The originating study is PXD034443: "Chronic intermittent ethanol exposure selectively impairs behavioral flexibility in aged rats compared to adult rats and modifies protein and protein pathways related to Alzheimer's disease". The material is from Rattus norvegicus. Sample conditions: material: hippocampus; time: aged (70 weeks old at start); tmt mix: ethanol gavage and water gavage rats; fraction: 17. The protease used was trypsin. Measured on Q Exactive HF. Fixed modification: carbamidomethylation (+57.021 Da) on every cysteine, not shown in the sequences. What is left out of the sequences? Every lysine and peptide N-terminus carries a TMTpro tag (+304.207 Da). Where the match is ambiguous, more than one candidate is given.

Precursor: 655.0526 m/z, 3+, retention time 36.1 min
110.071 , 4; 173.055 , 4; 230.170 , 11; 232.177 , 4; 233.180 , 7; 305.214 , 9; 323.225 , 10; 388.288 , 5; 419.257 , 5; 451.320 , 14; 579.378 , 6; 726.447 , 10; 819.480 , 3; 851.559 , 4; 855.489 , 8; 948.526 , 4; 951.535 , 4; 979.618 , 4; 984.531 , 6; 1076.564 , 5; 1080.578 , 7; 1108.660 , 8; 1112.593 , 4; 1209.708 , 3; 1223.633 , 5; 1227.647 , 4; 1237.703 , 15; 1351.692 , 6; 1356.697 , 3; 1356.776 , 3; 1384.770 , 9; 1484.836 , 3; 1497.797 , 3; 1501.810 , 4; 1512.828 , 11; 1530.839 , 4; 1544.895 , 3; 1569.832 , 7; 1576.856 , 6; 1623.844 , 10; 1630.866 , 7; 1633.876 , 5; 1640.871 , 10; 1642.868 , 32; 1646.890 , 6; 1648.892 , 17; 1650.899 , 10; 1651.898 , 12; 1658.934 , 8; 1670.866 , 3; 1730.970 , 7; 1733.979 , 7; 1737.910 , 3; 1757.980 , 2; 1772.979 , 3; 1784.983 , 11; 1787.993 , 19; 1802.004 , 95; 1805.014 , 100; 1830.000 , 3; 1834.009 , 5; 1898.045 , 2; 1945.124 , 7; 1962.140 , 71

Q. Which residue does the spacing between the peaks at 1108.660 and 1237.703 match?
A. Gap 129.043: glutamate (E), residue mass 129.043.

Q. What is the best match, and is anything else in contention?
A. NKQEEFQK, probability 0.99

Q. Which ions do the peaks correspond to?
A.
- 305.214: cleaved tag
- 419.257: b1
- 451.320: y1
- 579.378: y2
- 726.447: y3
- 851.559: b2
- 855.489: y4
- 979.618: b3
- 984.531: y5
- 1108.660: b4
- 1112.593: y6
- 1209.708: a5
- 1237.703: b5
- 1356.776: a6
- 1384.770: b6
- 1484.836: a7
- 1512.828: b7
- 1544.895: y7

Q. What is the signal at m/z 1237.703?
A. The peak at m/z 1237.703 is the ion b5, which here means the first 5 residues (NKQEE), charge 1+.

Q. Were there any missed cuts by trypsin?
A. Missed after K2; count 1.

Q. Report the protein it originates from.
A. Beclin 1-associated autophagy-related key regulator (Atg14, D4A4K3), residues 87 to 94.

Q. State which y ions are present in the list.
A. y1, y2, y3, y4, y5, y6 and y7.